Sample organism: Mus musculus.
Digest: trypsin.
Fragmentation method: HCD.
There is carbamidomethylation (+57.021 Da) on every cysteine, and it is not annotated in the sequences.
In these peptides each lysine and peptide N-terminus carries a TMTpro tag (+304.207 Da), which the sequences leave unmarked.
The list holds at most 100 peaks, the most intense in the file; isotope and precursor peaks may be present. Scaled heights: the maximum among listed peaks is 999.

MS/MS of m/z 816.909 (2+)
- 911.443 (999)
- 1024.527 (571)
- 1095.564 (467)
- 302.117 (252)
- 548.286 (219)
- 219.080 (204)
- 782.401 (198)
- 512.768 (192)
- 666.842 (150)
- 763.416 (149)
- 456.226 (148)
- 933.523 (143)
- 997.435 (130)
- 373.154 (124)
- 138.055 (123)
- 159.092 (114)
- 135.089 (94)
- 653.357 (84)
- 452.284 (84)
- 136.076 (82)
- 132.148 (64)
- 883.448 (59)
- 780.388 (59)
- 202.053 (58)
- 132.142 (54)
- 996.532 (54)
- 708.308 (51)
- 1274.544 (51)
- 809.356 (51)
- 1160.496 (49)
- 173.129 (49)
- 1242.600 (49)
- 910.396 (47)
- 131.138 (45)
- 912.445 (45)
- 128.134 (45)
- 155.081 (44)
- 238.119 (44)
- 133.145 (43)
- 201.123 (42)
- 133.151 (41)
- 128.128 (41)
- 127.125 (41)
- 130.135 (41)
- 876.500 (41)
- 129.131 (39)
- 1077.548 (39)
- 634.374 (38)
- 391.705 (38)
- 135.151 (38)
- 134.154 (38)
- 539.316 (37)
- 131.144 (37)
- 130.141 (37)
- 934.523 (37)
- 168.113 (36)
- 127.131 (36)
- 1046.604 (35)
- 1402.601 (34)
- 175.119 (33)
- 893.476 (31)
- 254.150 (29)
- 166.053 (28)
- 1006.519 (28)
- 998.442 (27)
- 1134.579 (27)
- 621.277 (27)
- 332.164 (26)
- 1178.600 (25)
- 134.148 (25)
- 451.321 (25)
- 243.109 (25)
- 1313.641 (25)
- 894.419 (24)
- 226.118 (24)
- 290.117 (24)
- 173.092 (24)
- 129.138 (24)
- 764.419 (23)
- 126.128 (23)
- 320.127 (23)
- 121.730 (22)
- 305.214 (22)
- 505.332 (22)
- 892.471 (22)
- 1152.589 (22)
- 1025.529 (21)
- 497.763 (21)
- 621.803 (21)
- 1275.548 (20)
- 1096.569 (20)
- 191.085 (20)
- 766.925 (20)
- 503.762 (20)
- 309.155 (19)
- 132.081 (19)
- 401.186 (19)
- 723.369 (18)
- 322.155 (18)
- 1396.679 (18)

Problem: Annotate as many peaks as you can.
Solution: 911.44 b5, 1024.53 b6, 1095.56 b7, 302.12 M[Oxidation]AT-H2O internal, 219.08 AM[Oxidation] internal, 782.40 b4, 653.36 b3, 452.28 b1, 132.15 tag reporter, 883.45 a5, 132.14 tag reporter, 996.53 a6, 1242.60 b8, 131.14 tag reporter, 912.45 b5 M+1, 128.13 tag reporter, 155.08 AT-H2O internal, 133.15 tag reporter, 201.12 y2-H2O, 133.15 tag reporter, 128.13 tag reporter, 127.13 tag reporter, 130.14 tag reporter, 129.13 tag reporter, 1077.55 b7-H2O, 135.15 tag reporter, 134.15 tag reporter, 539.32 b2, 131.14 tag reporter, 130.14 tag reporter, 127.13 tag reporter, 1006.52 b6-H2O, 332.16 IAM[Oxidation] internal, 1178.60 b8-CH4SO, 134.15 tag reporter, 1313.64 b9, 894.42 b5-NH3, 290.12 AM[Oxidation]A internal, 173.09 AT internal, 129.14 tag reporter, 126.13 tag reporter, 320.13 M[Oxidation]AT internal, 305.21 cleaved tag, 1025.53 b6 M+1, 1096.57 b7 M+1, 191.09 AM[Oxidation]-CO internal, 1396.68 b10-H2O

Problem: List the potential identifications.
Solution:
1) FSNEEIAM[Oxidation]ATVT [99%]

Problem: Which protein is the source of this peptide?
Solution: Fructose-bisphosphate aldolase A (Aldoa, P05064), residues 244 to 255; number of other genes with the same peptide: 1.

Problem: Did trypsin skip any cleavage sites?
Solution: Missed cleavages: none.

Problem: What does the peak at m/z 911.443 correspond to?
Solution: m/z 911.443 is identified as b5, representing the first 5 residues (FSNEE), charge 1+.

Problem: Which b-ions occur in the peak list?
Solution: b1, b2, b3, b4, b5, b6, b7, b8 and b9.